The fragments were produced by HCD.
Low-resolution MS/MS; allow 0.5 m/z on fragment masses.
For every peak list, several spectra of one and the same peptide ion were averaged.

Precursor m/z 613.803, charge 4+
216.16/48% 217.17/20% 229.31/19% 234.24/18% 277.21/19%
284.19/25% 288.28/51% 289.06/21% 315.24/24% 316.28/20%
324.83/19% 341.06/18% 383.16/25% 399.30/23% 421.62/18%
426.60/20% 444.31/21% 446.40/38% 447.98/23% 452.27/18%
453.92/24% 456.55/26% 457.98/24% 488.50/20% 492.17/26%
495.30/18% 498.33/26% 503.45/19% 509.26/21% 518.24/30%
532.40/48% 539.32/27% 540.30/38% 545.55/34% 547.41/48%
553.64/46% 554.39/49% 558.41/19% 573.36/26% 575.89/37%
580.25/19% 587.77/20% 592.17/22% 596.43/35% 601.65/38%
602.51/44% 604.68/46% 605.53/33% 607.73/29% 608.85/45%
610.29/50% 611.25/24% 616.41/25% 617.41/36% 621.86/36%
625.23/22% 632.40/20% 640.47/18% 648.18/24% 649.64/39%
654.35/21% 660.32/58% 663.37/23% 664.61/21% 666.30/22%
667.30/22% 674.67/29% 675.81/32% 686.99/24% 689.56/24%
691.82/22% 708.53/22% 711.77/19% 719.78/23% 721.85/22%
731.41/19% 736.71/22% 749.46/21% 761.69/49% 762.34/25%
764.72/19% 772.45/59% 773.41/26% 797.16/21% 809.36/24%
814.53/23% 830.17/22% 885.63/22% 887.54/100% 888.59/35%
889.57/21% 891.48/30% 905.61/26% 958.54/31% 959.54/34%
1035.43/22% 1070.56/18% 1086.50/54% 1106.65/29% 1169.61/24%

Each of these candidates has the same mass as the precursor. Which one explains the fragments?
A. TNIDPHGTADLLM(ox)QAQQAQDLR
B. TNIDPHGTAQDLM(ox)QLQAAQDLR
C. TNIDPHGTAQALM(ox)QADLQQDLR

Option C: TNIDPHGTAQALM(ox)QADLQQDLR. Matched b and y fragment ions: 11 for A, 14 for B and 16 for C.

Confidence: almost certain, 99%
Labelled peaks: y7 at 887.54, y6 at 772.45, b6-H2O at 660.32, y9 at 1086.50, y2 at 288.28, b12²⁺ at 610.29, b2 at 216.16, b11²⁺ at 553.64, y10²⁺ at 617.41, y7+i at 888.59, y8 at 958.54, b10²⁺ at 518.24, b11 at 1106.65, b4 or y7²⁺ at 444.31